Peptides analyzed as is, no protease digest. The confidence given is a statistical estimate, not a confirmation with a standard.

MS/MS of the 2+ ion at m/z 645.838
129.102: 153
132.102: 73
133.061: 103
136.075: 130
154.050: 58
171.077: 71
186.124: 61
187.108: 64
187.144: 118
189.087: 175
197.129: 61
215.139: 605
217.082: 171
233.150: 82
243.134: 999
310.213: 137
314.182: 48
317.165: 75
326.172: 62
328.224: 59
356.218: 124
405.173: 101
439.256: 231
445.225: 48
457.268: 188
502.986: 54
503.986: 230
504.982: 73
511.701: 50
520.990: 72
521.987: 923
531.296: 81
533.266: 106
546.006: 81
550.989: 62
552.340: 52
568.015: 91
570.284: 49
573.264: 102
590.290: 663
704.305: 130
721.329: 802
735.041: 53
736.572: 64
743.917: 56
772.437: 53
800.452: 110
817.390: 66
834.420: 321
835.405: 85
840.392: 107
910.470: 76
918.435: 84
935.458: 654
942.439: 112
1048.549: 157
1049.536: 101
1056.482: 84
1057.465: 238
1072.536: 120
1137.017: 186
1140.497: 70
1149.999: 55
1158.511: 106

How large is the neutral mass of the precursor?
1289.661 Da, i.e. (m/z − 1.00728) × 2.

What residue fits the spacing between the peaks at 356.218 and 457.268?
The gap equals 101.050 and corresponds to threonine (T), which has a residue mass of 101.048.

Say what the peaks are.
* 133.06 = y1
* 186.12 = internal GK
* 215.14 = a2
* 243.13 = b2
* 314.18 = internal GKQ
* 317.17 = internal MGK
* 328.22 = a3
* 356.22 = b3
* 405.17 = y4
* 439.26 = b4-18
* 445.23 = internal MGKQ
* 457.27 = b4
* 533.27 = y5
* 552.34 = b5-18
* 573.26 = y6-17
* 590.29 = y6
* 704.31 = y7-17
* 721.33 = y7
* 817.39 = y8-17
* 834.42 = y8
* 918.44 = y9-17
* 935.46 = y9
* 1048.55 = y10

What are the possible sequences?
LEITLMGKQGSN 99%

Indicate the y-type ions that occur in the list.
y1, y4, y5, y6, y7, y8, y9 and y10.

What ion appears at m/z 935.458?
Ion y9 is the peak at m/z 935.458: the last 9 residues (TLMGKQGSN), charge 1+.

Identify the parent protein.
Cullin-5 (CUL5, Q93034), residues 114 to 125.

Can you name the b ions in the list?
b2, b3 and b4.